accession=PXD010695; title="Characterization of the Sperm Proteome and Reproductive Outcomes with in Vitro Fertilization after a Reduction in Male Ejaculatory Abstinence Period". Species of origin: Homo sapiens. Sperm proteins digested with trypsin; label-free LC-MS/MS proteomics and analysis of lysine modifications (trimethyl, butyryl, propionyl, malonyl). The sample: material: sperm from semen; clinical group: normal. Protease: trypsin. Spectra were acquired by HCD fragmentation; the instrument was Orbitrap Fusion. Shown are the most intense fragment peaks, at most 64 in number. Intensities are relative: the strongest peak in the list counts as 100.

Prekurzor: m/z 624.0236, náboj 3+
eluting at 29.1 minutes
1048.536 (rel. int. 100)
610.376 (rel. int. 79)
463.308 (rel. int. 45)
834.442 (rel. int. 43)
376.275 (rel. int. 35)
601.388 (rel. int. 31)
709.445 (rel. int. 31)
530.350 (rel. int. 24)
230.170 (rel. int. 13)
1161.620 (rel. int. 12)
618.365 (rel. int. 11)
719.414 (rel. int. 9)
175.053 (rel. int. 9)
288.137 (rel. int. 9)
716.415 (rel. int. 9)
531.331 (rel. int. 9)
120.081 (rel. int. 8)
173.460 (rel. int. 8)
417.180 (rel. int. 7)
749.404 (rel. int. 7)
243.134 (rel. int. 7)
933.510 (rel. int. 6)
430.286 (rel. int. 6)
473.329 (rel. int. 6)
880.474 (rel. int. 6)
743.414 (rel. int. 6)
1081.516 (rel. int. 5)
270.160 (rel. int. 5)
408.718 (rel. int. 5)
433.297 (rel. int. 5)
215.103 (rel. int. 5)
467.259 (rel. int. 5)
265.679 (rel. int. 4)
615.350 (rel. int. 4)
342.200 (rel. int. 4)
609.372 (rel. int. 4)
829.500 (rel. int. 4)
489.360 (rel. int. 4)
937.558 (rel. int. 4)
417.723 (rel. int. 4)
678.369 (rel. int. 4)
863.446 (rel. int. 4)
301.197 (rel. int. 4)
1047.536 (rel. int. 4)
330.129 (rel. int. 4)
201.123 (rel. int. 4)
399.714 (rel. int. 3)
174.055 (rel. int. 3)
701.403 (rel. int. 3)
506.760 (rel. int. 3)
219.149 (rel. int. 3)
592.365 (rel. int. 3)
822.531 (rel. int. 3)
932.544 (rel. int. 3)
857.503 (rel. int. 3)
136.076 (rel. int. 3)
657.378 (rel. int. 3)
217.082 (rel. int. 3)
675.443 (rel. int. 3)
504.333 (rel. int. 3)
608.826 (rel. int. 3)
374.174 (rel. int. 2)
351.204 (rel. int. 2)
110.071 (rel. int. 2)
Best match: [+229.1629]-TVTSTDVDIVFSK[+229.1629], firm, 99%
Modifications: a TMT 6/10/11-plex tag on the N-terminus and a TMT 6/10/11-plex tag on K13; Elemental formula: C78[13C]8H142N16[15N]2O27; Calculated monoisotopic mass: 1869.0501 Da; Precursor error: -0.6 ppm; Matched intensity: 65%; Bonds covered: 11 of 12; Protein: Tubulin polymerization-promoting protein family member 2 (TPPP2, P59282); Protein positions: 44-56; Neutral mass: 1869.049 Da
Peak identities: y1 376.275; y2 463.308; y3 610.376; y4 709.445; y5 822.531; y6 937.558; b2 430.286; b3 531.331; b4 618.365; b5 719.414; b6 834.442; b7 933.510; b8 1048.536; b9 1161.620; y3-18 592.365; b5-18 701.403; int. VT 201.123; int. DV 215.103; int. TD 217.082; int. DVD 330.129; imm F 120.081; intact tag 230.170